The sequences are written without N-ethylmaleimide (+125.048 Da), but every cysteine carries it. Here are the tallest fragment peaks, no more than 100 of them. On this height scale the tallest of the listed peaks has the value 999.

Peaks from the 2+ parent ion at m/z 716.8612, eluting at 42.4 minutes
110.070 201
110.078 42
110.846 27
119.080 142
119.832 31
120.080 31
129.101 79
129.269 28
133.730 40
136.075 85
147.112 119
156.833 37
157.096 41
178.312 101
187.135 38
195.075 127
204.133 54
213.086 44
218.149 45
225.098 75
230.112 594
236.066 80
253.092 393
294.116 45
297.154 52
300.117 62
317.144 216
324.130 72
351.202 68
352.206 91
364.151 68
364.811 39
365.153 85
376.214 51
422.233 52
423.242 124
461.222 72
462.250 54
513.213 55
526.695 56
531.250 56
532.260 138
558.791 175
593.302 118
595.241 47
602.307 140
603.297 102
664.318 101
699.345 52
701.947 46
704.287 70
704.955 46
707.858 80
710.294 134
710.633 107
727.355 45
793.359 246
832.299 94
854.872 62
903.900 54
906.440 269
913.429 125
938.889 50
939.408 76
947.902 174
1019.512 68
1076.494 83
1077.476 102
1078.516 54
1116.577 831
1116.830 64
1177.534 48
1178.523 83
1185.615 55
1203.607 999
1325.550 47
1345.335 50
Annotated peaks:
- y1, 147.112
- y4, 462.250
- y6, 664.318
- y7, 793.359
- y8, 906.440
- y9, 1019.512
- y10, 1116.577
- y10^2, 558.791
- y11, 1203.607
- y11^2, 602.307
- b2, 230.112
- b3, 317.144
- y1-H2O, 129.101
- y11-H2O^2, 593.302
- b2-NH3, 213.086
- b3-NH3, 300.117
- precursor-H2O^2, 707.858
Best candidate: TQSPLLESDSVEK
Probability correct: 0.99
PTMs: none
Calculated mass: 1431.7093 Da
Error: -1.0 ppm
Intensity explained: 48%
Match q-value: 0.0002
Precursor neutral mass: 1431.708 Da
Residues whose order the peaks leave open: T1-Q2, S8-D9, S10-E12

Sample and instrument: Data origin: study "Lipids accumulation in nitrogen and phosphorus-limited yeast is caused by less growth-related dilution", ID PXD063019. Species in the dataset: Yarrowia lipolytica and Rhodotorula toruloides. Digest: trypsin. Peptide fragmentation: HCD.